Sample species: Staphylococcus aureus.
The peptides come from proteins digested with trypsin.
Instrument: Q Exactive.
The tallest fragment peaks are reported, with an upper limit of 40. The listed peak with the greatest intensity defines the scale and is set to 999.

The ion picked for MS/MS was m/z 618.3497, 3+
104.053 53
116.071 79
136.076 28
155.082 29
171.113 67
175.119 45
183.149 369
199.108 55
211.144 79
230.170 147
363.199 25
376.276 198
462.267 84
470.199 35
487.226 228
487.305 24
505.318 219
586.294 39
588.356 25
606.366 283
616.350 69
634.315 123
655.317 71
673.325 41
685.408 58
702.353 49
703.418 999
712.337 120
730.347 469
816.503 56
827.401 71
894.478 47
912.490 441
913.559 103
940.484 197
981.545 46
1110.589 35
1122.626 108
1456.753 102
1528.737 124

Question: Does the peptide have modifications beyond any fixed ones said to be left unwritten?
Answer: Yes, this peptide has a TMT 6/10/11-plex tag on K16.

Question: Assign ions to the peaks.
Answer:
376.28	y1
505.32	y2
606.37	y3
703.42	y4
816.50	y5
913.56	y6
487.23	b5
586.29	b6
673.33	b7
730.35	b8
827.40	b9
940.48	b10
487.31	y2-18
588.36	y3-18
685.41	y4-18
470.20	b5-17
655.32	b7-18
712.34	b8-18
702.35	a8
912.49	a10
155.08	int GP
171.11	int PT-28
183.15	int PI-28
199.11	int PT
211.14	int PI
230.17	whole tag

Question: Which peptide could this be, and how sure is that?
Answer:
1. RSGADVSGPIPLPTEK(tmt) [99%]